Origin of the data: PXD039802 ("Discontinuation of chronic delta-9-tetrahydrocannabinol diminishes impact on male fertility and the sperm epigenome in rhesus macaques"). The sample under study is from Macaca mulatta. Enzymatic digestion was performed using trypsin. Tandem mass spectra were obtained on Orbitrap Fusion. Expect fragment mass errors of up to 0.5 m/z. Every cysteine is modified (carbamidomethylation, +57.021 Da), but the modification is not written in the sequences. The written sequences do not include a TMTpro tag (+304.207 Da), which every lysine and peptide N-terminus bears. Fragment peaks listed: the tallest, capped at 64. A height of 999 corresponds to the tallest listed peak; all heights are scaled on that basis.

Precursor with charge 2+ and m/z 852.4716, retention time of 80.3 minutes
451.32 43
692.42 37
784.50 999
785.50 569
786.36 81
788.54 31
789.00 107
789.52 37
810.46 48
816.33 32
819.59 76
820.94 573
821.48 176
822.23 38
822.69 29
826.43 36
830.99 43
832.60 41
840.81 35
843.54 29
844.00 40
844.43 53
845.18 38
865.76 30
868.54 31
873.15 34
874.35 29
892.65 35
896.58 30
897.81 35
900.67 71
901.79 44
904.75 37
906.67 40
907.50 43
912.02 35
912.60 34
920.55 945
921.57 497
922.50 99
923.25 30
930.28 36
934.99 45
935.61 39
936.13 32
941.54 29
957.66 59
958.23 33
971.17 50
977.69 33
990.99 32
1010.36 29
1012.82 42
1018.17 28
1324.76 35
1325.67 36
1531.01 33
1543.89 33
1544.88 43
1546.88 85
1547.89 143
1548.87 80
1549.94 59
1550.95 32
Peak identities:
692.42	b4
784.50	y6
785.50	y6 iso1
788.54	b5-17
920.55	b6
921.57	b6 iso1
1324.76	y11-18
1325.67	y11-17
Candidate: GTTQIDPNWVIR
Probability correct: 60%
Could also be: something else (confidence 40%)